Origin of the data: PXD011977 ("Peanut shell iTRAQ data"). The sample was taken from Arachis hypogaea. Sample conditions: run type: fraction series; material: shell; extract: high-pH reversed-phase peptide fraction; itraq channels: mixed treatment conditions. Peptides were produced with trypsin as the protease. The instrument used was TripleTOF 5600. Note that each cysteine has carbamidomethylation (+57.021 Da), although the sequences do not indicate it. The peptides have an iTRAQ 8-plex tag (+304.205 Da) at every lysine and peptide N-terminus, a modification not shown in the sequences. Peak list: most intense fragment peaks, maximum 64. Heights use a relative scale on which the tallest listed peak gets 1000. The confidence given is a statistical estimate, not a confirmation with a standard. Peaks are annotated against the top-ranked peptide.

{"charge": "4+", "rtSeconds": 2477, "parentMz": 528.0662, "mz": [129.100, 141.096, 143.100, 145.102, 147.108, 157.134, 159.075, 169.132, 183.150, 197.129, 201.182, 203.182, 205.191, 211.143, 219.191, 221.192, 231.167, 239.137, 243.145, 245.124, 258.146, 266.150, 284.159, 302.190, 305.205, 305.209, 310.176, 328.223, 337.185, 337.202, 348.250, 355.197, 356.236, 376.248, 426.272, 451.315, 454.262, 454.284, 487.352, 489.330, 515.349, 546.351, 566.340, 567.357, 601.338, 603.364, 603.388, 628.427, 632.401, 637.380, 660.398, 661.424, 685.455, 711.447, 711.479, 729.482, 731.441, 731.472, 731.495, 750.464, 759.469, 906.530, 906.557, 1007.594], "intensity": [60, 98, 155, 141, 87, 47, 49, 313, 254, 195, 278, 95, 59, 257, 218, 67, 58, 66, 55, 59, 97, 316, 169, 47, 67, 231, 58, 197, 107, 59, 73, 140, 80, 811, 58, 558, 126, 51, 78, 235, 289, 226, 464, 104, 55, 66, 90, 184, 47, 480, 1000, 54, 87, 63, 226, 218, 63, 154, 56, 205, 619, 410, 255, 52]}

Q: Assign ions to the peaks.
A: 451.315 [y(1) +K], 566.340 [y(2) +D], 637.380 [y(3) +A], 750.464 [y(4) +L], 1007.594 [y(7) +SAV], 376.248 [b(1) +A], 489.330 [b(2) +L], 546.351 [b(3) +G], 603.364 [b(4) +G], 660.398 [b(5) +G], 759.469 [b(6) +V], 906.530 [b(7) +F], 348.250 [a(1)], 632.401 [a(5)], 731.472 [a(6)], 159.075 [int(SA)], 169.132 [int(PV-CO)], 197.129 [int(PV)], 258.146 [int(VSA)], 266.150 [int(PVS-H2O)], 284.159 [int(PVS)], 355.197 [int(PVSA)], 454.262 [int(PVSAV)], 305.209 [intact tag]

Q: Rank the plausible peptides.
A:
1. ALGGGVFPVSAVLADK (99%)

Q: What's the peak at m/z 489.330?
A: Identity of m/z 489.330: b(2) - the first 2 residues (AL), charge 1+.

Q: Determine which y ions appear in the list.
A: y1, y2, y3, y4 and y7.

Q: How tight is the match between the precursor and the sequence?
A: Expected m/z 528.0687; deviation -4.6 ppm.